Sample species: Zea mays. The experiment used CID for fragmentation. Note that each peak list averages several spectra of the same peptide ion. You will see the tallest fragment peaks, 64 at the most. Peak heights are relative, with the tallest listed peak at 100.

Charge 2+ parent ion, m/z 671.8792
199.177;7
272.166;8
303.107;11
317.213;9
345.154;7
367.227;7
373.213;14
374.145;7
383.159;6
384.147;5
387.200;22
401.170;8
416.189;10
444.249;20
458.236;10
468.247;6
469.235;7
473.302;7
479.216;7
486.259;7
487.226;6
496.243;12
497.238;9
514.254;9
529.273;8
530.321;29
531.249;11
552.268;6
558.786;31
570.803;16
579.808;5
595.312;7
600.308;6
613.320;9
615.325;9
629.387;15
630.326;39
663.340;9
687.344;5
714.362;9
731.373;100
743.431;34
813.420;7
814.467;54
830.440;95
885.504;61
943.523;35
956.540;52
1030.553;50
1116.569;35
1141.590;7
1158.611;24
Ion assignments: 317.213 (y3); 473.302 (y5); 530.321 (y6); 629.387 (y7); 743.431 (y8); 814.467 (y9); 885.504 (y10); 956.540 (y11); 1116.569 (y12); 558.786 (y12^2+); 615.325 (y13^2+); 387.200 (b3); 458.236 (b4); 529.273 (b5); 600.308 (b6); 813.420 (b8); 199.177 (a2); 303.107 (internal C(cam)AA); 345.154 (internal LC(cam)A); 374.145 (internal C(cam)AAA); 416.189 (internal LC(cam)AA)
Putative IDs:
1. LLC(cam)AAANVGGVIGK (confidence 99%)
PTMs: carbamidomethylation on C3 | Chemical formula: C58H103N17O17S | Stretches of unproven order: G10-V11, I12-K14